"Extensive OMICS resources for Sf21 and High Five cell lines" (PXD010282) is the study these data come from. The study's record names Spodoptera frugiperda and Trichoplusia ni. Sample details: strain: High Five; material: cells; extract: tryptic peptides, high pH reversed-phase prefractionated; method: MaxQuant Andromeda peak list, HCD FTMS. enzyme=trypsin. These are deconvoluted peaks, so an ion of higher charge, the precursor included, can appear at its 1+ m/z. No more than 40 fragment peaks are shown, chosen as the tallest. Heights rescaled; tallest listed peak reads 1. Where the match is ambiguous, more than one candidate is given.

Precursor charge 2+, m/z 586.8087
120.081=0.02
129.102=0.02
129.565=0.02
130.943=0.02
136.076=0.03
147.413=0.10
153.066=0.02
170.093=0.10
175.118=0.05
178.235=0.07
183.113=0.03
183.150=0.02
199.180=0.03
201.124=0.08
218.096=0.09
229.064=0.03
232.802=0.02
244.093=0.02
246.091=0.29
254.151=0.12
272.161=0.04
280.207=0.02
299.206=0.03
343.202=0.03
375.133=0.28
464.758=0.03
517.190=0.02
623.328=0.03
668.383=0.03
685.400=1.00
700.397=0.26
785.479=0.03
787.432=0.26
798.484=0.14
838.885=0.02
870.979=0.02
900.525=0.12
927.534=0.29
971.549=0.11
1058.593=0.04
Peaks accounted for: 175.118 -> y1+, 218.096 -> a2+, 229.064 -> b2-NH3+, 246.091 -> b2+, 343.202 -> y6++, 375.133 -> b3+, 685.400 -> y6+, 798.484 -> y7+, 927.534 -> y8+
Putative peptide: NMEIPVSNIR [fairly high, 90%]
PTMs: none; Chemical formula: C49H85N15O16S; Theoretical neutral mass: 1171.6019 Da; Precursor mass error: +0.8 ppm; Matched intensity: 55%; From protein: SPRY domain-containing protein 7 (LOC113492790, A0A7E5VDE2); Location: 179-188; Precursor neutral mass: 1171.603 Da; Residues the ladder does not order: N1-M2, P5-I9